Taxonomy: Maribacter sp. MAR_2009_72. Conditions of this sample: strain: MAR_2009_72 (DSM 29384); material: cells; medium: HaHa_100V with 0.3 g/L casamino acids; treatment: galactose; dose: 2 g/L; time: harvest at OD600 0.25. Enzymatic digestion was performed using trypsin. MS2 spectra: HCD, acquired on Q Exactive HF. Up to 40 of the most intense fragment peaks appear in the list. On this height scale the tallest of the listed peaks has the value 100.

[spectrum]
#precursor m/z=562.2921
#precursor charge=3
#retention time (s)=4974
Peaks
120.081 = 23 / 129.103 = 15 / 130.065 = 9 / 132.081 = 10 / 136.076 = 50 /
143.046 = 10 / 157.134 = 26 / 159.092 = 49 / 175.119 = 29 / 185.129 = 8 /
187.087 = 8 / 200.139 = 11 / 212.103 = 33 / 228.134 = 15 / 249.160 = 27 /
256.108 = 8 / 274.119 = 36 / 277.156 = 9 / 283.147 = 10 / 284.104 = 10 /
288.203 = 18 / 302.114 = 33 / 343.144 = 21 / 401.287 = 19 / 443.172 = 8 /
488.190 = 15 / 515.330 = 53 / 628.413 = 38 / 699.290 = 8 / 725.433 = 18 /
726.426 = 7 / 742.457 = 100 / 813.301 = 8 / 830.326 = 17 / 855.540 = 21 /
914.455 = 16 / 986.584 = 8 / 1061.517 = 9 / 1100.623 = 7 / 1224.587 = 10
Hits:
- DWWPNMLNLNILR (confidence 0.99)
Modified residues: none; Error: -0.6 ppm; Cleavages seen: 11 of 12; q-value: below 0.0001; Neutral mass: 1683.854 Da; Order not shown by the fragments: D1-W2
Fragment matches: 175.119 [y1]; 288.203 [y2]; 401.287 [y3]; 515.330 [y4]; 628.413 [y5]; 742.457 [y6]; 855.540 [y7]; 986.584 [y8]; 1100.623 [y9]; 302.114 [b2]; 488.190 [b3]; 699.290 [b5]; 830.326 [b6]; 725.433 [y6-NH3]; 284.104 [b2-H2O]; 813.301 [b6-NH3]; 274.119 [a2]; 200.139 [int(LN-CO)]; 212.103 [int(PN)]; 228.134 [int(LN)]; 343.144 [int(PNM)]; 159.092 [immonium W]